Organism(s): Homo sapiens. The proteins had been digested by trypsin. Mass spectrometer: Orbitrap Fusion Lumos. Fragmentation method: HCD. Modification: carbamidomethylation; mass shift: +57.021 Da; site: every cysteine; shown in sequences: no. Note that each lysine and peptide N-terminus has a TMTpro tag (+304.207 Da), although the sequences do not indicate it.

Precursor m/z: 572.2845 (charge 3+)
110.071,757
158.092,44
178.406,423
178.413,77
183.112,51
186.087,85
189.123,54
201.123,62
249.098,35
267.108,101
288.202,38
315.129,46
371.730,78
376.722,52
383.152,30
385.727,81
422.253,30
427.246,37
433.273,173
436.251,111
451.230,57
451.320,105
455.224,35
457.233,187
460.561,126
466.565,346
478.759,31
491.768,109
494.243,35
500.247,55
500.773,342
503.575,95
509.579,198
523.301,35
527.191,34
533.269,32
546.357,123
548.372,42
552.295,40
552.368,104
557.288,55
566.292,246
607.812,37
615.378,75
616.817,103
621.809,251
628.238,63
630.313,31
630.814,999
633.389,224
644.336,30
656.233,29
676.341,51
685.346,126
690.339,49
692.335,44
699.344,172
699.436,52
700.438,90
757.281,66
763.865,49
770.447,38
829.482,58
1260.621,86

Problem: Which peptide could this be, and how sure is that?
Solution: QISHTEMEHEVA (prob. 0.99)

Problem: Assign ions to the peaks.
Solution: b8++ at 630.814, immonium H at 110.071, b6++ at 500.773, b8-H2O++ at 621.809, b7++ at 566.292, b3 at 633.389, b1 at 433.273, b9++ at 699.344, b2 at 546.357, b5++ at 436.251, b6-H2O++ at 491.768, internal EH at 267.108, b8 at 1260.621, b4++ at 385.727, b3-H2O at 615.378, internal IS at 201.123, b7-H2O++ at 557.288, y2 at 189.123, b4-H2O++ at 376.722, internal IS-H2O at 183.112, b9-H2O++ at 690.339, b10++ at 763.865, b4 at 770.447, b5-H2O++ at 427.246, internal EH-H2O at 249.098, y4 at 455.224, internal EMEH at 527.191